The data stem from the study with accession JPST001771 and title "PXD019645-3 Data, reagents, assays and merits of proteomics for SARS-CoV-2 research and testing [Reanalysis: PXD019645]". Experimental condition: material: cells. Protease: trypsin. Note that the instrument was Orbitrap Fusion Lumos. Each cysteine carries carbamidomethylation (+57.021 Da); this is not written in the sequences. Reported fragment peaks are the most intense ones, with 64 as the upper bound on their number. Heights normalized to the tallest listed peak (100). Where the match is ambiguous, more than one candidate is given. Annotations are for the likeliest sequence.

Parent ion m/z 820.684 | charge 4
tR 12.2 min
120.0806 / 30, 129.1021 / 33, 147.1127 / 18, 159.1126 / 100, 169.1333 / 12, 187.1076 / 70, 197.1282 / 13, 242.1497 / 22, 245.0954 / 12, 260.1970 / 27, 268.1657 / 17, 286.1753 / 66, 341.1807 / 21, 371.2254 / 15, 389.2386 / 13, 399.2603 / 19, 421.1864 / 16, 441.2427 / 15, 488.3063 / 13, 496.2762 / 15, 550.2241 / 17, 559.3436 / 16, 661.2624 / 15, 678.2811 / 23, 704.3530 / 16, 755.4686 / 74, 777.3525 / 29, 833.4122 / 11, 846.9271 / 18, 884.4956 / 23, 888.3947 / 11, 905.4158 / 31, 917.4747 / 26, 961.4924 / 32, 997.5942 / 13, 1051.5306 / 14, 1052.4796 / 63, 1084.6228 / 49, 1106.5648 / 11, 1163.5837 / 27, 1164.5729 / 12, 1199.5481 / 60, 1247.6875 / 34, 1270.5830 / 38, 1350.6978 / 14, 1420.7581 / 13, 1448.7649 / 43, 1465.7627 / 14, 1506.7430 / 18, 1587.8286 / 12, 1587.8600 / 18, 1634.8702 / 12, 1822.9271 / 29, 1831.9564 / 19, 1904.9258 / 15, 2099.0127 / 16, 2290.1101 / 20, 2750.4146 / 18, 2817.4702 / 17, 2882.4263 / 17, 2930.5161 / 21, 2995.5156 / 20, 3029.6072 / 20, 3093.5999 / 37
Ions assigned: 147.1127 y1, 260.1970 y2, 389.2386 y3, 488.3063 y4, 559.3436 y5, 755.4686 y7, 997.5942 y9, 1084.6228 y10, 1247.6875 y11, 1587.8600 y14, 1831.9564 y16, 2750.4146 y25, 917.4747 y25^3, 3093.5999 y28, 187.1076 b2, 286.1753 b3, 399.2603 b4, 1448.7649 b14, 846.9271 b16^2, 1904.9258 b18, 129.1021 y1-H2O, 371.2254 y3-H2O, 2817.4702 y26-CH4SO, 3029.6072 y28-CH4SO, 1587.8286 y29-H2O^2, 268.1657 b3-H2O, 159.1126 a2, 169.1333 int(VP-CO), 197.1282 int(VP), 245.0954 int(PM[Oxidation]), 341.1807 int(PDK), 496.2762 int(PVAVE)
Rank 1: SVVLMSHLGRPDGVPM[Oxidation]PDKYSLEPVAVELK [near certain, 98%]
Modifications: oxidation on M16
Chemical formula: C146H239N37O44S2
Share of listed intensity explained: 56%
Bond coverage: 16 of 29
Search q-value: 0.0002
Measured neutral mass: 3278.707 Da
Order not fixed by the main ion series: S1-V2, S6-V14, P15-M16, P17-D18, L22-E23, P24-V25
Likely also present: AGLQAFFQVQECNK (2+, m/z 820.40): 242.1497 b3, 421.1864 y3, 441.2427 b5, 550.2241 y4, 777.3525 y6, 905.4158 y7, 1052.4796 y8, 1199.5481 y9, 1270.5830 y10